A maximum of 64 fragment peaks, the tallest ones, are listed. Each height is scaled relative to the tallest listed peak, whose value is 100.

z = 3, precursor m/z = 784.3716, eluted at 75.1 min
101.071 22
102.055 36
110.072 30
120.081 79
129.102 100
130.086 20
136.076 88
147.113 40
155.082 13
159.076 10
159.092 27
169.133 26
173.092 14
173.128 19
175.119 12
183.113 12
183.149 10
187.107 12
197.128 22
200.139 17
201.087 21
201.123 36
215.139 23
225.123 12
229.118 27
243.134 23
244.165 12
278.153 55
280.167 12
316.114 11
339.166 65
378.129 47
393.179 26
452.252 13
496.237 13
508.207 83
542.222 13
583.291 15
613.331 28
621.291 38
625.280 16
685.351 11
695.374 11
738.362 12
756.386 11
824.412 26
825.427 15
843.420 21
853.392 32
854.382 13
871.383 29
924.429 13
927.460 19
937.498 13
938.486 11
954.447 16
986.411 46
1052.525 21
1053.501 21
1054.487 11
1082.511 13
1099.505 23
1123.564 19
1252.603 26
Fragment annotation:
- 147.113: y1 +K
- 278.153: y2 +M
- 393.179: y3 +D
- 508.207: y4 +N(deam)
- 621.291: y5 +I
- 871.383: y7 +SY
- 986.411: y8 +D
- 1099.505: y9 +L
- 200.139: b2 +KA
- 695.374: b7
- 824.412: b8 +E
- 937.498: b9 +L
- 1052.525: b10 +D
- 1123.564: b11 +A
- 1252.603: b12 +E
- 129.102: y1-H2O
- 130.086: y1-NH3
- 183.113: b2-NH3
- 280.167: b3-NH3
- 316.114: internal DAE
- 496.237: internal PPTAE
- 625.280: internal PPTAEE
- 102.055: E immonium
- 136.076: Y immonium
Match: KAPPTAEELDAELDSYIN(deam)DMK (99%)
Elemental formula: C101H159N23O39S; Monoisotopic mass: 2350.0886 Da; Mass error: +1.8 ppm; Explained intensity: 48%; Cleavages seen: 14 of 20; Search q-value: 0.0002; Protein match: LD24793p (Ref1, Q9V3E7); Location: 245-265; Protein's organism: Drosophila melanogaster

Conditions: Derived from Drosophila melanogaster. The digest was prepared with trypsin. The instrument was Q Exactive, and the fragmentation method was HCD.